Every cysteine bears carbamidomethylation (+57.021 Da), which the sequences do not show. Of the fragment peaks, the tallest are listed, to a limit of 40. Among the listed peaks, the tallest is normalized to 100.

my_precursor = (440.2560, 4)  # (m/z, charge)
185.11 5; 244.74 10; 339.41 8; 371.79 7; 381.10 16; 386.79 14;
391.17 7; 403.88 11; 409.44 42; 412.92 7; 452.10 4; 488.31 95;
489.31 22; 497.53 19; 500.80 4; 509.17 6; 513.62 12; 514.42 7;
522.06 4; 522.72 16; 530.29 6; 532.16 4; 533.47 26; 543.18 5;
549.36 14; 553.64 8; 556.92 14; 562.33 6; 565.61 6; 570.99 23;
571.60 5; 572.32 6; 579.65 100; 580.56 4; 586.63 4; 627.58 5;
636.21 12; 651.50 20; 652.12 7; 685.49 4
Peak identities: 244.74 -> y4++ | 386.79 -> b10+++ | 391.17 -> y3 | 488.31 -> y4 | 489.31 -> y4 M+1 | 522.72 -> b9++ | 549.36 -> y14+++ | 579.65 -> b10++ | 636.21 -> b11++ | 685.49 -> b6-H2O
What it could be:
* IGTRFKQVLNLPRSE | 0.90
Modifications: none
Formula: C78H132N24O22
Monoisotopic mass: 1756.9948 Da
Mass error: +0.1 ppm
Matched intensity: 50%
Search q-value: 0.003
Observed mass: 1756.995 Da
Residues whose order the peaks leave open: G2-L9, R13-E15

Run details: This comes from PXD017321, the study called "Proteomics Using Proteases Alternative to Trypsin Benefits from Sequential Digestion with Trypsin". This sample is of Schizosaccharomyces pombe OY26 origin. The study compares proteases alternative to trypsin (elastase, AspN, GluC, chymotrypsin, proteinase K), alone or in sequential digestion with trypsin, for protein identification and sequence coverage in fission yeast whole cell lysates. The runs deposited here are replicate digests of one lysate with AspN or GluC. Protein digestion was performed with Glu-C. Instrument: LTQ Orbitrap Elite, CID. Fragment tolerance: 0.5 m/z.